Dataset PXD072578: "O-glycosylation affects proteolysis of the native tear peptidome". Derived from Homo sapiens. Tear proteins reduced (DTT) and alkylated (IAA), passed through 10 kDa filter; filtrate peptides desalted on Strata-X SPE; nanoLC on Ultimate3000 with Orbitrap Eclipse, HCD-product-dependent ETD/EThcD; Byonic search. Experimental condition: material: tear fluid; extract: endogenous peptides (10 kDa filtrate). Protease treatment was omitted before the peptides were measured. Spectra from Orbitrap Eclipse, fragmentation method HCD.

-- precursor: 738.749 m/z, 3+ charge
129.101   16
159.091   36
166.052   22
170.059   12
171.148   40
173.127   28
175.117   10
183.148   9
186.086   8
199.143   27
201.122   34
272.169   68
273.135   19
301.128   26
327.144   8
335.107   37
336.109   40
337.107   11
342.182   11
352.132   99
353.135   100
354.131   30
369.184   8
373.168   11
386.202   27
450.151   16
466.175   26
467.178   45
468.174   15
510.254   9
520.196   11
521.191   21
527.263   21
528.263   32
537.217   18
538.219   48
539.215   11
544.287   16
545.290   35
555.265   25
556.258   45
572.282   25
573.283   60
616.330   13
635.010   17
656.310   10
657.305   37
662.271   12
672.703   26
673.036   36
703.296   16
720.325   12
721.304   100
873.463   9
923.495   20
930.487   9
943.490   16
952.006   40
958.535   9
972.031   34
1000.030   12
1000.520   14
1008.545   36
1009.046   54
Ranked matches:
1) VVLGPIQLQTPPRREEEPR (0.90)
Modifications: none
Theoretical neutral mass: 2213.2280 Da
Share of listed intensity explained: 24%
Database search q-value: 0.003
Source protein: Scavenger receptor cysteine-rich domain-containing protein DMBT1 (DMBT1, Q9UGM3)
Position in protein: 2395-2413
Protein's organism: Homo sapiens
Order not shown by the fragments: P5-E17
Peak annotations: 175.117 y1, 272.169 y2, 923.495 y15(2+), 952.006 y16(2+), 1008.545 y17(2+), 672.703 y17(3+), 199.143 b2, 972.031 b17(2+), 943.490 y16-NH3(2+), 1000.030 y17-NH3(2+), 171.148 a2, 673.036 y17(3+)+i, 1009.046 y17(2+)+i